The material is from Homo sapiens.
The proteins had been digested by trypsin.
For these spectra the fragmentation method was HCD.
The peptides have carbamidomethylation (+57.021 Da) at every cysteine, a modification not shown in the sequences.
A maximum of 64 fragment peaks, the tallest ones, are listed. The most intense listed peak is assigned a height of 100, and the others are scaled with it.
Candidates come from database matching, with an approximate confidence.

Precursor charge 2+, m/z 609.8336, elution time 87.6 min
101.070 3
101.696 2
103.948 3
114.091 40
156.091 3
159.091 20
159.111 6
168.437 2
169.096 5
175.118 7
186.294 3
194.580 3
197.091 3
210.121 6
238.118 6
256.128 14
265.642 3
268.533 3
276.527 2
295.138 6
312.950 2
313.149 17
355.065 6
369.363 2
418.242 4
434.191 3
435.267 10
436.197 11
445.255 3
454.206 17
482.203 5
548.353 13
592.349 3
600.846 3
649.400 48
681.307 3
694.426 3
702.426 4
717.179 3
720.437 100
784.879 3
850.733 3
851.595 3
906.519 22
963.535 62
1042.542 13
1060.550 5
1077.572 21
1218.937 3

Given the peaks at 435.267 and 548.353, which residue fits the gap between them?
The difference is 113.086, which corresponds to leucine or isoleucine (L/I), residue mass 113.084.

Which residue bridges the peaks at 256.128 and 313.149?
The peaks are 57.021 apart, matching glycine (G) with residue mass 57.021.

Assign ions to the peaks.
175.12 -> y(1) | 435.27 -> y(3) | 548.35 -> y(4) | 649.40 -> y(5) | 720.44 -> y(6) | 906.52 -> y(7) | 963.54 -> y(8) | 1077.57 -> y(9) | 256.13 -> b(2) | 313.15 -> b(3) | 418.24 -> y(3)-NH3 | 702.43 -> y(6)-H2O | 1060.55 -> y(9)-NH3 | 238.12 -> b(2)-H2O | 295.14 -> b(3)-H2O | 482.20 -> b(4)-NH3 | 114.09 -> a(1) | 159.09 -> W immonium

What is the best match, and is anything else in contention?
* (ac)-VNGWATLFLR 0.99